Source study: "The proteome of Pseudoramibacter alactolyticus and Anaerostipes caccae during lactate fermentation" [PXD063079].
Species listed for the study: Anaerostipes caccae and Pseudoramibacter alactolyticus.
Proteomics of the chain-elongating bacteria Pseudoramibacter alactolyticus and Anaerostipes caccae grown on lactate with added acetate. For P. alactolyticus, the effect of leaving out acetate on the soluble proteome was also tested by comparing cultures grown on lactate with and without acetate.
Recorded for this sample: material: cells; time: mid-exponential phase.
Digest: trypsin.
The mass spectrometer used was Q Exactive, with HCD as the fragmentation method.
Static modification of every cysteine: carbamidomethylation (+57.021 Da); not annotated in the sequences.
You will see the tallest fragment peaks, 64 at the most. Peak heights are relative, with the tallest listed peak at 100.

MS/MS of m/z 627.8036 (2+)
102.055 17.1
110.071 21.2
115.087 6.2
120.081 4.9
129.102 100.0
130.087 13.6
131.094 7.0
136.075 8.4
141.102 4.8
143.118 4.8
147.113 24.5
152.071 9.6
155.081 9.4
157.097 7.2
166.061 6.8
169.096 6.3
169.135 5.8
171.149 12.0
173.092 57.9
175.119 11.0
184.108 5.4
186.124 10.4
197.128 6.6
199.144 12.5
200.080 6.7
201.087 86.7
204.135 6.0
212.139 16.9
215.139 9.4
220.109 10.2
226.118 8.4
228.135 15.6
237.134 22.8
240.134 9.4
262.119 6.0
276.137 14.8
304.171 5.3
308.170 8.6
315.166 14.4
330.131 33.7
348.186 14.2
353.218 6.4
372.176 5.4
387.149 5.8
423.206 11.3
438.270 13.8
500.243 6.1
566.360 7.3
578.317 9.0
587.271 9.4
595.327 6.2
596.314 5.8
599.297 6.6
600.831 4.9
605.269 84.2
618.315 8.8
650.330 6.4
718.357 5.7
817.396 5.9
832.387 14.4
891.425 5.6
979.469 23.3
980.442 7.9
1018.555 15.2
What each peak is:
ion	m/z
y1-H2O	129.102
y6	605.269
y1	147.113
y9	979.469
b2-CH4SO	212.139
b2	276.137
y8	832.387
y4	348.186
y1-NH3	130.087
b3	423.206
y2-H2O	186.124
y6-H2O	587.271
b5	650.330
y2	204.135
y7	718.357
imm(F)	120.081
Ranked matches:
1. M[+15.9949]KFNIPCGSGK [firm]
Chemical formula: C53H87N15O16S2
Precursor mass error: +2.4 ppm
Matched intensity: 38%
Backbone bonds with an ion: 7 of 10
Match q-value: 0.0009
Observed mass: 1253.593 Da
Stretches of unproven order: M1-K2, P6-C7, G8-S9